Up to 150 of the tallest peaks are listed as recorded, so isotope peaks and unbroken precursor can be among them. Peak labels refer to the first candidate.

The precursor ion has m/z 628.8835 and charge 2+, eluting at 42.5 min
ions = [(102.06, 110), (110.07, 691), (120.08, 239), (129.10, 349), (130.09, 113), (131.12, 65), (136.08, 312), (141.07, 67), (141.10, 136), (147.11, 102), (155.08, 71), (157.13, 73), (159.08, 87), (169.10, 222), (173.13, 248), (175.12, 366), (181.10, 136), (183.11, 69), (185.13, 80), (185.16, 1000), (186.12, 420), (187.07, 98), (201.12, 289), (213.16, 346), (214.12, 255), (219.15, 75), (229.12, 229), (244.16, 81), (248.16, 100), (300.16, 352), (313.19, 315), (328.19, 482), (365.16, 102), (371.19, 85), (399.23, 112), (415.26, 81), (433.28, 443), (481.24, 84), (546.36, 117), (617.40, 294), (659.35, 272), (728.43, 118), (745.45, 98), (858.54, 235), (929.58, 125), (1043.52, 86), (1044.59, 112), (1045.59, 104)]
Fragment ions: 147.11 is y_1+ +K, 248.16 is y_2+ +T, 433.28 is y_3+ +K[Carbamidomethyl], 546.36 is y_4+ +I, 617.40 is y_5+ +A, 745.45 is y_6+ +Q, 858.54 is y_7+ +L, 929.58 is y_8+ +A, 1044.59 is y_9+ +D, 213.16 is b_2+ +VL, 328.19 is b_3+ +D, 399.23 is b_4+ +A, 129.10 is y_1-H2O+, 130.09 is y_1-NH3+, 415.26 is y_3-H2O+, 728.43 is y_6-NH3+, 185.16 is a_2+, 300.16 is LDA internal, 313.19 is ALQ internal, 1045.59 is y_9+ isotope
Candidate sequences: {"VLDALQAIK[Carbamidomethyl]TK": "very likely, 90%"}
Elemental formula: C56H101N15O17 | Precursor mass error: +2.0 ppm | Share of listed intensity explained: 50% | Bonds covered: 9 of 10 | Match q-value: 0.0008 | Protein match: Carbonic anhydrase 1 (CA1, P00915) | Location: 161-171 | Neutral mass: 1255.752 Da | Stretches of unproven order: V1-L2

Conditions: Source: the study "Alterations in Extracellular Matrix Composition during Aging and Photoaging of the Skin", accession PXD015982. Taxon: Homo sapiens. Sample details: material: skin, forearm (sun-exposed); extract: cellular fraction (NaCl/CHAPS). Protease for the digest: trypsin. The measurements were made on LTQ Orbitrap Velos.